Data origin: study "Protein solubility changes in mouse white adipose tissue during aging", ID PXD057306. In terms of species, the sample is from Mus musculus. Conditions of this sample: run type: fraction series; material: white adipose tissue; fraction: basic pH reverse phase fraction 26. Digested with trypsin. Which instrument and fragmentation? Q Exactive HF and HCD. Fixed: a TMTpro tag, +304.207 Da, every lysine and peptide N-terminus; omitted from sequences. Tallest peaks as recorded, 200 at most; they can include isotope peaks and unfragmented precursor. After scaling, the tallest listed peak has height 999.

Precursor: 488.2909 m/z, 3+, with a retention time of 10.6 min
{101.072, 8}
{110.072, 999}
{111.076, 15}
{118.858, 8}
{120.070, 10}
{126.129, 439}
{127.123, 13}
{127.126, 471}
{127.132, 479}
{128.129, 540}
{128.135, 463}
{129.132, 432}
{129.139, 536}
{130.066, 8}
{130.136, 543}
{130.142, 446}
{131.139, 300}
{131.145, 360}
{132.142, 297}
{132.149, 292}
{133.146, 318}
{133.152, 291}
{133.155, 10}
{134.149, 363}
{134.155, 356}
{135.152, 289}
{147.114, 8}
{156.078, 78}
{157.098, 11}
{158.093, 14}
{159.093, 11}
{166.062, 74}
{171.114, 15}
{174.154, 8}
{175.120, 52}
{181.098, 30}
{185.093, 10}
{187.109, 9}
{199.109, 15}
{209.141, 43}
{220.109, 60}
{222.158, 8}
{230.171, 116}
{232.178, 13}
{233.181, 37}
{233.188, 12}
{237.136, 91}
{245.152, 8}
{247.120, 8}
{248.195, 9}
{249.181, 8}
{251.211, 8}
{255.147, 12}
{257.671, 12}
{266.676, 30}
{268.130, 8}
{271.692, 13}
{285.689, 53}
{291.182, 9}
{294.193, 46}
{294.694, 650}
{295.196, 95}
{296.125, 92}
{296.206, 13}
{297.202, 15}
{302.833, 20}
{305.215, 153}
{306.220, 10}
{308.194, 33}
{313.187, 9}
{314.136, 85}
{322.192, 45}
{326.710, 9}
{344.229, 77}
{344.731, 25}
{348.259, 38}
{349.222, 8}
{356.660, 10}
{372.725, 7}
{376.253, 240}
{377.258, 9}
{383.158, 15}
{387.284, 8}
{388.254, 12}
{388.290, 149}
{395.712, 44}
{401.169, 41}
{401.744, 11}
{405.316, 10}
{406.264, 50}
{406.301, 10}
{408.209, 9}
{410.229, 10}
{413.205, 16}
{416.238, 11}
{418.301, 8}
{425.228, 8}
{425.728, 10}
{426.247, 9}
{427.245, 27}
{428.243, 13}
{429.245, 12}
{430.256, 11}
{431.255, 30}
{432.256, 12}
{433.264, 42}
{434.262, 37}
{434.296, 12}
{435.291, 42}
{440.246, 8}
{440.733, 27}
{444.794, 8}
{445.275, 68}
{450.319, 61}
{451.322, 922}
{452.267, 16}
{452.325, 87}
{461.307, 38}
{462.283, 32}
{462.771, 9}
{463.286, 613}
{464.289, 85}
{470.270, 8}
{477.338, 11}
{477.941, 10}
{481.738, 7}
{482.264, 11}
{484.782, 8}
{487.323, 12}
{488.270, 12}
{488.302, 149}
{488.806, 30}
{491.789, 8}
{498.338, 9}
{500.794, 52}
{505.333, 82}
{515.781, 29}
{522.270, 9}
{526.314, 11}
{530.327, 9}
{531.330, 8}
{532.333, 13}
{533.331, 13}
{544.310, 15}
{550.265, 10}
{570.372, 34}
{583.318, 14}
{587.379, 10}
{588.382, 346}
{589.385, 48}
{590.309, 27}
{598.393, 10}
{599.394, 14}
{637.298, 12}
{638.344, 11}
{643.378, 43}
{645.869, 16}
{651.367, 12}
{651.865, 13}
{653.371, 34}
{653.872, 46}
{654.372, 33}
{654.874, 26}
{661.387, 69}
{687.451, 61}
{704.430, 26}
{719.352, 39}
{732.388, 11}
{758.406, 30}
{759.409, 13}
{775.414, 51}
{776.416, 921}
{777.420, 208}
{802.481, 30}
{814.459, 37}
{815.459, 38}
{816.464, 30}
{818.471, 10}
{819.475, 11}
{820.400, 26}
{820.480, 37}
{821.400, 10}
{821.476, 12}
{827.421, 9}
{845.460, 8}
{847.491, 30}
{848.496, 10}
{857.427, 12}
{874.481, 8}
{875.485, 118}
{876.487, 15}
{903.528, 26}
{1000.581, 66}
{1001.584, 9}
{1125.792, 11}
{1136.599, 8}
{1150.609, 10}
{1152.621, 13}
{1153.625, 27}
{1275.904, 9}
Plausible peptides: {"ASPTDVHK": 0.99}
Modifications: only the fixed ones
Theoretical neutral mass: 1461.8437 Da
Precursor mass error: +4.9 ppm
Bonds covered: 7 of 7
Protein: Phostensin (Ppp1r18, Q8BQ30)
Location: 233-240
Species: Mus musculus
Neutral mass: 1461.851 Da
Labelled peaks: 110.072 (Imm-H) | 111.076 (Imm-H 13C) | 126.129 (tag reporter) | 127.123 (tag reporter) | 127.126 (tag reporter) | 127.132 (tag reporter) | 128.129 (tag reporter) | 128.135 (tag reporter) | 129.132 (tag reporter) | 129.139 (tag reporter) | 130.136 (tag reporter) | 130.142 (tag reporter) | 131.139 (tag reporter) | 131.145 (tag reporter) | 132.142 (tag reporter) | 132.149 (tag reporter) | 133.146 (tag reporter) | 133.152 (tag reporter) | 133.155 (tag reporter) | 134.149 (tag reporter) | 134.155 (tag reporter) | 135.152 (tag reporter) | 157.098 (int. SP-CO) | 171.114 (int. PT-CO) | 181.098 (int. PT-H2O) | 185.093 (int. SP) | 199.109 (int. PT) | 209.141 (int. VH-CO) | 237.136 (int. VH) | 294.694 (y2++) | 295.196 (y2++ 13C) | 296.125 (int. PTD-H2O) | 305.215 (tag ion) | 306.220 (tag ion 13C) | 314.136 (int. PTD) | 344.229 (y3++) | 344.731 (y3++ 13C) | 348.259 (a1) | 376.253 (b1) | 377.258 (b1 13C) | 401.169 (int. SPTD) | 401.744 (y4++) | 413.205 (int. PTDV) | 434.296 (y1-NH3) | 435.291 (a2) | 445.275 (b2-H2O) | 451.322 (y1) | 452.267 (y5++) | 452.325 (y1 13C) | 463.286 (b2) | 464.289 (b2 13C) | 491.789 (y6-H2O++) | 500.794 (y6++) | 544.310 (y7++) | 550.265 (int. PTDVH) | 570.372 (y2-H2O) | 588.382 (y2) | 589.385 (y2 13C) | 643.378 (b4-H2O) | 661.387 (b4) | 687.451 (y3) | 758.406 (b5-H2O) | 759.409 (b5-H2O 13C) | 776.416 (b5) | 777.420 (b5 13C) | 802.481 (y4) | 847.491 (a6) | 848.496 (a6 13C) | 875.485 (b6) | 876.487 (b6 13C) | 903.528 (y5) | 1000.581 (y6) | 1001.584 (y6 13C)